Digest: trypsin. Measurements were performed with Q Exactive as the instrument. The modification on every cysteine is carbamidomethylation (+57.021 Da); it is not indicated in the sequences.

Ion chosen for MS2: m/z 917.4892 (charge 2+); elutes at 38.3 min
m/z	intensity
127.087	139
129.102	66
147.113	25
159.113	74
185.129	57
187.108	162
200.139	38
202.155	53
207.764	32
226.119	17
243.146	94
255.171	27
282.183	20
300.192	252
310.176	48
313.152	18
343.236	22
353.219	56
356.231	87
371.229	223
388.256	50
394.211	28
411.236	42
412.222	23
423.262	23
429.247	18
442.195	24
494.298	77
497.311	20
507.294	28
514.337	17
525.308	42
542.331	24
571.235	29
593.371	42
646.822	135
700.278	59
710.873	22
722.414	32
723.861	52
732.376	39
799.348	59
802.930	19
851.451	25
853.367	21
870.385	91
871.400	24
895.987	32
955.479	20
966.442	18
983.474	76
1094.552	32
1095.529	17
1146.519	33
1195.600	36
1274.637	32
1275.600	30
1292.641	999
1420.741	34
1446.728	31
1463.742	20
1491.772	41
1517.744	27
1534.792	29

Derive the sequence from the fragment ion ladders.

The precursor at m/z 917.4892, charge 2+, has a neutral mass of 1832.964 Da.

The y series is read from the C-terminus and starts from water plus a proton (19.018):
y1 147.113: +128.095 = K
y2 310.176: +163.063 = Y
y3 423.262: +113.086 = L/I
y4 494.298: +71.036 = A
y5 593.371: +99.073 = V
y6 722.414: +129.043 = E
y7 851.451: +129.037 = E
y(n) 1195.600: +344.149 = a gap of unknown composition
y(n) 1292.641: +97.041 = P
y(n) 1463.742: +171.101 = K(+43.01)
y(n) 1534.792: +71.050 = A
From: last y ion; to: whole peptide (MH+); difference: 299.18 = a gap, perhaps L/I + W

b series, N-terminal residue first, counted from a proton (1.007):
b2 187.108: +186.101 = a gap, perhaps S + V
b3 300.192: +113.084 = L/I
b4 371.229: +71.037 = A
b5 542.331: +171.102 = K(+43.01)

Result: [gap 186.101]LAK(+43.01)P[gap 344.149]EEVALYK, incomplete where a mass is shown. I and L are not distinguished.

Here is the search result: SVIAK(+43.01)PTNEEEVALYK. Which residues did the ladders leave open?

186.101 Da is SV, whose residues add up to 186.100.
344.149 Da is TNE, whose residues add up to 344.133.
Calculated mass 1832.952 Da; observed 1832.964 Da.

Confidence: 0.90
Fragment ions: y11+ (1292.64) | b3+ (300.19) | b4+ (371.23) | b2+ (187.11) | y11++ (646.82) | int(AK(+43.01)) (243.15) | int(IAK(+43.01)) (356.23) | y4+ (494.30) | a2+ (159.11) | y1-H2O+ (129.10) | int(PTNEEE) (700.28) | int(IA) (185.13) | b4-H2O+ (353.22) | y12-NH3++ (723.86) | y2+ (310.18) | y5+ (593.37) | b5-NH3+ (525.31) | y12++ (732.38) | y10+ (1195.60) | y6+ (722.41) | y11-H2O+ (1274.64) | y12-NH3+ (1446.73) | y11-NH3+ (1275.60) | int(PTNEE) (571.24) | y13+ (1534.79) | y13-NH3+ (1517.74) | y7+ (851.45) | y1+ (147.11) | int(PTNE) (442.20) | b5+ (542.33) | y3+ (423.26) | a4+ (343.24) | b3-H2O+ (282.18) | y12+ (1463.74) | int(PTN) (313.15) | b10-NH3+ (1095.53) | a5+ (514.34)